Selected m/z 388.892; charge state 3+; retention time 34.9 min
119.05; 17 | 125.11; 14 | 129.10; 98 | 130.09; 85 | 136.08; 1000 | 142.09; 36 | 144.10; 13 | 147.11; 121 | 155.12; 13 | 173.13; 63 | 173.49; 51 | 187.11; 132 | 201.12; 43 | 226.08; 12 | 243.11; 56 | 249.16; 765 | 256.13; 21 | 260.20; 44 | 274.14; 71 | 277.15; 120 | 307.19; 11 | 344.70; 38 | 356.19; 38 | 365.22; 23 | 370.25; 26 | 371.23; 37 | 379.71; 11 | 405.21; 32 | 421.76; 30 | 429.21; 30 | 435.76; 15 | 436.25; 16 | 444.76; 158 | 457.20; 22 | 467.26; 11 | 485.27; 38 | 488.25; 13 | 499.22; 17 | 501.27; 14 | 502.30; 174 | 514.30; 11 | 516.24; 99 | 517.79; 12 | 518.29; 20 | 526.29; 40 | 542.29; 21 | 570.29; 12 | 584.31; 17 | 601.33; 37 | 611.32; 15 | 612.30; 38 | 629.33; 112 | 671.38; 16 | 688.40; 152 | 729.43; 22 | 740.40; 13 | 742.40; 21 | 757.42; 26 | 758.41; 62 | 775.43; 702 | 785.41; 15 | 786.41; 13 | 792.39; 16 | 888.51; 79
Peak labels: immonium Y at 136.08; a2+ at 249.16; y6+ at 775.43; y4+ at 502.30; y7++ at 444.76; y5+ at 688.40; y1+ at 147.11; b2+ at 277.15; internal-SK(+58.01)NQ at 516.24; y1-H2O+ at 129.10; y1-NH3+ at 130.09; y7+ at 888.51; internal-SK(+58.01) at 274.14; internal-LS-CO at 173.13; y6-NH3+ at 758.41; internal-NQ at 243.11; y2+ at 260.20; internal-LS at 201.12; y8++ at 526.29; y4-NH3+ at 485.27; y5++ at 344.70; internal-NQL at 356.19; y3-NH3+ at 371.23; internal-K(+58.01)NQ at 429.21; y3-H2O+ at 370.25; y6-H2O+ at 757.42; internal-SK(+58.01)-H2O at 256.13; internal-K(+58.01)NQL at 542.29; y7-NH3++ at 436.25; y5-NH3+ at 671.38; y7-H2O++ at 435.76; b8-NH3++ at 501.27; y6-NH3++ at 379.71
Ranking: {"LYLSK(+58.01)NQLK": "75%", "another sequence or form": "25%"}
Precursor neutral mass: 1163.654 Da

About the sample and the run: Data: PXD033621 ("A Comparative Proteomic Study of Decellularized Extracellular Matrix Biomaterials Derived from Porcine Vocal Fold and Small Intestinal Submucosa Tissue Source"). The sample comes from Sus scrofa. Sample details: material: small intestinal submucosa; treatment: decellularized (commercial). Digestion: trypsin. Data acquired on Orbitrap Fusion.